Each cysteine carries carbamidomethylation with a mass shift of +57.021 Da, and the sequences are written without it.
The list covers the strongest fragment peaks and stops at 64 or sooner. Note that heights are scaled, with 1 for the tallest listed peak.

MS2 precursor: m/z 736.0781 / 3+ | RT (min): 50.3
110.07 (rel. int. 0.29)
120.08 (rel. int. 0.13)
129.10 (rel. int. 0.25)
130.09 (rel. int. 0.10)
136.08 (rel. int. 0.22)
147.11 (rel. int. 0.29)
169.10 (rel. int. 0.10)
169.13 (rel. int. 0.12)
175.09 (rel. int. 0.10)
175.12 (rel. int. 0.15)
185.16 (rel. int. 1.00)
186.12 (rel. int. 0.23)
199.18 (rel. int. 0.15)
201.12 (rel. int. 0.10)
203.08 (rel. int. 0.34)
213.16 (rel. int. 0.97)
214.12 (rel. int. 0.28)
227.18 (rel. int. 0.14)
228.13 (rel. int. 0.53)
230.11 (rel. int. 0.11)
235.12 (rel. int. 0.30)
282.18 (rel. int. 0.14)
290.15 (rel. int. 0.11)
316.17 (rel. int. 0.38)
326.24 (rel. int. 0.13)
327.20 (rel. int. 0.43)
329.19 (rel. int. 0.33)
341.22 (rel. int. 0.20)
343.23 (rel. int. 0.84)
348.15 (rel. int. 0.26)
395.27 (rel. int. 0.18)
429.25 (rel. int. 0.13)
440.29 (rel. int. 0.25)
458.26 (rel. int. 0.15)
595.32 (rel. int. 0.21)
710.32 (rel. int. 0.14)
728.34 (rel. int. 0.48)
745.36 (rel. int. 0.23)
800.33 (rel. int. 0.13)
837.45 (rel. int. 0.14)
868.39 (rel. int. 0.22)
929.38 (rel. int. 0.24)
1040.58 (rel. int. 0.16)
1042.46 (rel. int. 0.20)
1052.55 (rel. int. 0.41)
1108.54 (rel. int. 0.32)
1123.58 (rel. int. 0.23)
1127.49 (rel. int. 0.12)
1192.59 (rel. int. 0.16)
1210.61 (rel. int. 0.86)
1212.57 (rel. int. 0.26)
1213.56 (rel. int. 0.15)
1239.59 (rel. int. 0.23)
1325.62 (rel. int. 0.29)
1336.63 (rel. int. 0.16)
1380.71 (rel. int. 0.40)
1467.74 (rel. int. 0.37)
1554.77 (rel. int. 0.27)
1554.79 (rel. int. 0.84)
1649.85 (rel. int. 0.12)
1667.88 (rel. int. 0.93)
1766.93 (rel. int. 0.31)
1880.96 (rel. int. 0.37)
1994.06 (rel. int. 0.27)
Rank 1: VLLNVISSGISASQNKHDPVK, probability 0.99
Modified residues: none | Chemical formula: C96H164N28O31 | Theoretical neutral mass: 2205.2117 Da | Bonds covered: 15 of 20 | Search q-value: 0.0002 | Protein's organism: Apis mellifera | Order not fixed by the main ion series: V1-L2, G9-I10, S13-Q14, N15-K16, P19-V20
Peak assignments: [(110.07, "imm(H)"), (129.10, "y1-H2O"), (130.09, "y1-NH3"), (147.11, "y1"), (185.16, "a2"), (186.12, "internal NV-CO"), (199.18, "internal LL-CO"), (201.12, "internal IS"), (213.16, "b2"), (214.12, "internal NV"), (227.18, "internal LL"), (228.13, "internal LN"), (326.24, "b3"), (327.20, "internal LNV"), (341.22, "internal LLN"), (343.23, "y3"), (440.29, "b4"), (458.26, "y4"), (595.32, "y5"), (837.45, "y7"), (1052.55, "y9"), (1123.58, "y10"), (1192.59, "y11-H2O"), (1210.61, "y11"), (1380.71, "y13"), (1467.74, "y14"), (1554.79, "y15"), (1649.85, "y16-H2O"), (1667.88, "y16"), (1766.93, "y17"), (1880.96, "y18"), (1994.06, "y19")]

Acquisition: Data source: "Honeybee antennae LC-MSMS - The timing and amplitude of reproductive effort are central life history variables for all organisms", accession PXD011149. Taxonomy: Apis mellifera. Proteins were subjected to digestion with trypsin. The instrument used was Q Exactive.